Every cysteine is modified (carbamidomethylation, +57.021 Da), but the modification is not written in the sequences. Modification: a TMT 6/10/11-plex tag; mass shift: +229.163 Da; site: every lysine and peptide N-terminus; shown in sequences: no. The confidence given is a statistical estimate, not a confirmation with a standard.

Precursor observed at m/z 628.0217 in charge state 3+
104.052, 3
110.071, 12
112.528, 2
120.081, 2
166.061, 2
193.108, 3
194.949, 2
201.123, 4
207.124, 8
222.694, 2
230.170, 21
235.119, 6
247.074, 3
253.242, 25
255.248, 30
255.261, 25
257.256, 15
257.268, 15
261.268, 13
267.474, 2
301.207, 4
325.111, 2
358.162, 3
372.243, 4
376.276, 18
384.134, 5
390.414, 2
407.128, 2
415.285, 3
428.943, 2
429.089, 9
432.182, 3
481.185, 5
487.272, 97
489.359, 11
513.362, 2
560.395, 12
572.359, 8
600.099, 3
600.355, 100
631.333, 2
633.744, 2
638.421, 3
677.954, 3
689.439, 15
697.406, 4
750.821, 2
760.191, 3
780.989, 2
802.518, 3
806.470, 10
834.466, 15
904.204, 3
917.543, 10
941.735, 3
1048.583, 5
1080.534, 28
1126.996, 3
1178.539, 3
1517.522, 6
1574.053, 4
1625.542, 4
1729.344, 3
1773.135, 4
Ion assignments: 104.05 (M immonium); 110.07 (H immonium); 207.12 (PH-CO internal); 230.17 (intact tag); 235.12 (PH internal); 247.07 (MD internal); 301.21 (b1); 358.16 (DIE internal); 372.24 (b2); 376.28 (y1); 384.13 (HMD internal); 481.19 (PHMD internal); 487.27 (b3); 489.36 (y2); 560.40 (y3); 572.36 (a4); 600.36 (b4); 689.44 (y4); 697.41 (b5); 802.52 (y5); 806.47 (a6); 834.47 (b6); 917.54 (y6); 1048.58 (y7); 1080.53 (b8)
Rank 1: AADLPHMDIEALK
Confidence: confident, 99%
Modified residues: only the fixed ones | Monoisotopic mass: 1881.0436 Da | Matched intensity: 65% | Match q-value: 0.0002 | Protein match: Ribosomal protein (A0A3Q2CH23) | Location: 78-90 | Species: Cyprinodon variegatus | Neutral mass: 1881.043 Da

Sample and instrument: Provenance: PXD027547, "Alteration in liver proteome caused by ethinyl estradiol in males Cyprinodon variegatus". The sample analysed here came from Cyprinodon variegatus. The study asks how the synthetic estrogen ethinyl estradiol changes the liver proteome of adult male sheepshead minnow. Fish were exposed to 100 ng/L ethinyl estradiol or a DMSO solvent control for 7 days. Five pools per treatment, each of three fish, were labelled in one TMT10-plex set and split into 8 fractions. Sample details: run type: fraction series; material: liver; sex: male; TMT mix: 5 ethinyl estradiol 100 ng/L pools and 5 solvent control (DMSO) pools; time: 7 days exposure. Digested with trypsin. MS/MS acquired on LTQ Orbitrap Elite.